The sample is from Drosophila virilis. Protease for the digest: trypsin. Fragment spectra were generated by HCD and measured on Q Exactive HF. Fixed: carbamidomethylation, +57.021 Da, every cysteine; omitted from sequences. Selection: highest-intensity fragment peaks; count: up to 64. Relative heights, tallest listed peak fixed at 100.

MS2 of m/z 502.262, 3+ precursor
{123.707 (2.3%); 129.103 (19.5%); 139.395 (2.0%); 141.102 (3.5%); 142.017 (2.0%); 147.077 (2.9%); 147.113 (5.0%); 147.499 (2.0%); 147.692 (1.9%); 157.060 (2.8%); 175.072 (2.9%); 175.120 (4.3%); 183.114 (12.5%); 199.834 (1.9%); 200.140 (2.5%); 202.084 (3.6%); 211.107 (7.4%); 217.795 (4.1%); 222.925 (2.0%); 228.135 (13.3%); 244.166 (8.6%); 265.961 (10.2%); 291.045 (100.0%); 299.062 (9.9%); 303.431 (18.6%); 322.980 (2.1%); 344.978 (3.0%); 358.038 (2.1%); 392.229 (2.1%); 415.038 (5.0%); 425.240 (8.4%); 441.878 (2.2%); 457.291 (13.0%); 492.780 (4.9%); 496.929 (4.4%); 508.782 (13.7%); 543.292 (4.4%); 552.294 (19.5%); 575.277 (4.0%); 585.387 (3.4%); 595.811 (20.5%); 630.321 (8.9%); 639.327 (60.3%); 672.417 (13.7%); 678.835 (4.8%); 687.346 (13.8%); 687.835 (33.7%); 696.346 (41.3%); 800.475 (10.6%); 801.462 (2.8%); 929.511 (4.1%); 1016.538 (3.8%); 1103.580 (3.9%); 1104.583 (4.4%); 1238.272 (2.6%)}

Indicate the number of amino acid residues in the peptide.
14 residues in total.

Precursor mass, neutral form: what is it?
The neutral mass is 1503.764 Da, from (m/z − 1.00728) × 3.

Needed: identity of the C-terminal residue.
K, lysine.

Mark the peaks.
m/z 129.103: y1-H2O+
m/z 147.077: internal SS-CO
m/z 147.113: y1+
m/z 157.060: internal SS-H2O
m/z 175.072: internal SS
m/z 200.140: a2+
m/z 202.084: internal NS
m/z 211.107: b2-NH3+
m/z 228.135: b2+
m/z 244.166: y2+
m/z 392.229: y7-NH3++
m/z 457.291: y4+
m/z 508.782: y9++
m/z 543.292: y10-H2O++
m/z 552.294: y10++
m/z 585.387: y5+
m/z 595.811: y11++
m/z 630.321: y12-H2O++
m/z 639.327: y12++
m/z 672.417: y6+
m/z 687.346: y13-H2O++
m/z 687.835: y13-NH3++
m/z 696.346: y13++
m/z 800.475: y7+
m/z 929.511: y8+
m/z 1103.580: y10+
m/z 1104.583: y10+ 13C

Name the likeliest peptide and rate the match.
1. INSSSSEQSKGRPK | firm

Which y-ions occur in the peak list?
y1, y2, y4, y5, y6, y7, y8, y9, y10, y11, y12 and y13.

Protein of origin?
DNA helicase (Dvir\GJ10883, B4M466), residues 192 to 205.

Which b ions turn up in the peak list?
b2.